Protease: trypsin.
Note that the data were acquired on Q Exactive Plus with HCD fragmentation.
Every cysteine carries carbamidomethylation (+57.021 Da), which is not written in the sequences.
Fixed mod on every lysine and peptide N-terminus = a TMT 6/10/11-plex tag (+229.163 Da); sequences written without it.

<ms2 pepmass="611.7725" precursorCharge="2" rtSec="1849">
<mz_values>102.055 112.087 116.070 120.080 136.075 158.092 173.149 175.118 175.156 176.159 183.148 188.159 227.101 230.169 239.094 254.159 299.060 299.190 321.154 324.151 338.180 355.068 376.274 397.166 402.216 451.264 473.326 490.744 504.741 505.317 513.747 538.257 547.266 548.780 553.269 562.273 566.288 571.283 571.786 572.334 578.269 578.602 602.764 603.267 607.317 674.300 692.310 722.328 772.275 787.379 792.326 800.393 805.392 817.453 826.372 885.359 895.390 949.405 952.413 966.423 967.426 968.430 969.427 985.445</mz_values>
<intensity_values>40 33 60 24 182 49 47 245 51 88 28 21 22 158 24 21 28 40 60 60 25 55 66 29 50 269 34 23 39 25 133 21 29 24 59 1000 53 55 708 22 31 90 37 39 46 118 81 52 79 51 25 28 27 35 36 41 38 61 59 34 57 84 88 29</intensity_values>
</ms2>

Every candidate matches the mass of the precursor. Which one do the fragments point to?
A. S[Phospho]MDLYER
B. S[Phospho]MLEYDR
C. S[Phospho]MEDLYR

It is C, S[Phospho]MEDLYR. A count of matched b and y ions gives 3 for A, 3 for B and 8 for C.

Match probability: 99%
Peak annotations: 102.06 immonium E, 112.09 immonium R-NH3, 136.08 immonium Y, 158.09 y1-NH3+, 175.12 y1+, 230.17 whole tag, 321.15 y2-NH3+, 338.18 y2+, 397.17 b1+, 451.26 y3+, 566.29 y4+, 602.76 prec-H2O++, 603.27 prec-H2O++ iso1, 674.30 b4-H3PO4+, 772.28 b4+, 787.38 b5-H3PO4+, 826.37 y6+, 885.36 b5+